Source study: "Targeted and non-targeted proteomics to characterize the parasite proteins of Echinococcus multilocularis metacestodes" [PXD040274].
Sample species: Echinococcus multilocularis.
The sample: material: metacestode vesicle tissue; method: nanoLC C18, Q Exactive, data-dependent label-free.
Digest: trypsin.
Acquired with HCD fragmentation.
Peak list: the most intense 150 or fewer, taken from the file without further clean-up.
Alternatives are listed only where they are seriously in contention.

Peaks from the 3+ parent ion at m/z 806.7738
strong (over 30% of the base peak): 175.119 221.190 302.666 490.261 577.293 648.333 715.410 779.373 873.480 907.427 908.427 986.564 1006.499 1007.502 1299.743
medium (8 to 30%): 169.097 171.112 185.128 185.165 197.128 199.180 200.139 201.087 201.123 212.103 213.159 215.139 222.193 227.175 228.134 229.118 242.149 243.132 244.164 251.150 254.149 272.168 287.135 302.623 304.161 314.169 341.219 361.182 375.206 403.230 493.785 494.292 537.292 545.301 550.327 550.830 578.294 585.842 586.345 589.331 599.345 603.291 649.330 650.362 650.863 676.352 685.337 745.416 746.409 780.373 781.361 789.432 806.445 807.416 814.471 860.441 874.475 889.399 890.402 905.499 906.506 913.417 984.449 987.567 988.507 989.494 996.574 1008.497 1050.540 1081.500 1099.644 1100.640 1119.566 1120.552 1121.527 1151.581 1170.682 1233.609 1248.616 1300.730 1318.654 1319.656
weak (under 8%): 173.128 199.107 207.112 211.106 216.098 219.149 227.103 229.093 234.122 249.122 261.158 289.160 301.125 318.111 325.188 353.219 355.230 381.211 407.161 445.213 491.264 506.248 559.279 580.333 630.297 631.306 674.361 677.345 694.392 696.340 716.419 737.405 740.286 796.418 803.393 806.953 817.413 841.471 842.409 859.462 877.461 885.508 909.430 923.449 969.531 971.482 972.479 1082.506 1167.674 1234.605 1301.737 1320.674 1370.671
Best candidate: KAFLEGVQILAEIVQMASSVER (prob. 99%)
PTMs: none; Elemental formula: C107H180N28O33S; Theoretical neutral mass: 2417.2988 Da; Precursor mass error: +0.3 ppm; Protein's organism: Echinococcus multilocularis; Neutral mass: 2417.300 Da; Order taken from the database: K1-A2, F3-E5, G6-V7
Interpreted peaks:
y1+	175.119
y2+	304.161
y3+	403.230
y4+	490.261
y5+	577.293
y6+	648.333
y7+	779.373
y8+	907.427
y9+	1006.499
y10+	1119.566
y11+	1248.616
y12+	1319.656
b2+	200.139
b5+	589.331
b7+	745.416
b8+	873.480
b9+	986.564
b9++	493.785
b10+	1099.644
b10++	550.327
b11+	1170.682
b11++	585.842
b12+	1299.743
b12++	650.362
y2-NH3+	287.135
y5-H2O+	559.279
y6-NH3+	631.306
y8-NH3+	890.402
y8-H2O++	445.213
y18-NH3++	971.482
b9-NH3+	969.531
internal LA	185.128
internal IV-CO	185.165
internal IL-CO	199.180
internal AE	201.087
internal VE-CO	201.123
internal VE-H2O	211.106
internal IV	213.159
internal LE-CO	215.139
internal IL	227.175
internal VQ	228.134
internal VE	229.118
internal QI	242.149
internal LE	243.132
internal FL	261.158
internal LAE	314.169
internal VQI	341.219
internal QIL	355.230
y4+ isotope	491.264
b10++ isotope	550.830
y5+ isotope	578.294
b11++ isotope	586.345
b12++ isotope	650.863
y7+ isotope	780.373
y8+ isotope	908.427
y8+ 2nd isotope	909.430
b9+ isotope	987.567
y9+ isotope	1007.502
y9+ 2nd isotope	1008.497
b10+ isotope	1100.640